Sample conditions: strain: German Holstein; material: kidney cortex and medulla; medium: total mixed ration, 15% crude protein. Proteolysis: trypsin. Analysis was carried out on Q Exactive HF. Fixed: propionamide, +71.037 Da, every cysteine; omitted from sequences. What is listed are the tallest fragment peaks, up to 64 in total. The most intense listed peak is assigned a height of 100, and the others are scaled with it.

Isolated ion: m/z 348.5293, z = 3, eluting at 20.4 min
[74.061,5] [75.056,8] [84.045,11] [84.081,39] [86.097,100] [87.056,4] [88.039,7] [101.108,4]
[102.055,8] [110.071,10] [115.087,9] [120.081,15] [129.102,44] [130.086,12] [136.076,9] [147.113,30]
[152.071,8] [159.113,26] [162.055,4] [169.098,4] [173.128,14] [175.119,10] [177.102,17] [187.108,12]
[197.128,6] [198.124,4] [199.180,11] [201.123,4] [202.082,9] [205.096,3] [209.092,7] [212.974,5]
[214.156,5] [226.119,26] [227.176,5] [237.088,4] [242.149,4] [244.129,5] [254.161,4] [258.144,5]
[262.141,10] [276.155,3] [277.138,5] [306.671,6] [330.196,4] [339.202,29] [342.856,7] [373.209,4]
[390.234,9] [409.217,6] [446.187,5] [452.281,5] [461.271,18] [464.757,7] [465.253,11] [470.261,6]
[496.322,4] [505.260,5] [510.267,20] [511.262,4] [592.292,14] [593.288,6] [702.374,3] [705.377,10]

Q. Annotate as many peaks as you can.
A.
immonium L/I: 86.10
y_1-H2O+: 129.10
immonium K-NH3: 84.08
y_1+: 147.11
b_3+: 339.20
b_2+: 226.12
y_5+: 592.29
internal LS-CO: 173.13
y_1-NH3+: 130.09
y_3-NH3++: 187.11
y_8-NH3++: 465.25
internal LL-CO: 199.18
immonium Q-NH3: 84.05
y_2+: 262.14
y_6+: 705.38
y_3+: 390.23
b_2-NH3+: 209.09
y_8-H2O++: 464.76
precursor-NH3+++: 342.86
immonium D: 88.04
b_4+: 452.28
y_4+: 505.26
internal QL-CO: 214.16
y_2-H2O+: 244.13
internal LL: 227.18
internal SDKD: 446.19
y_1++: 74.06
y_3-NH3+: 373.21
a_2+: 198.12
immonium K: 101.11
internal LS: 201.12
internal QL: 242.15

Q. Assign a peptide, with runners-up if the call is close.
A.
1) PQLLSDKDK - secure, 99%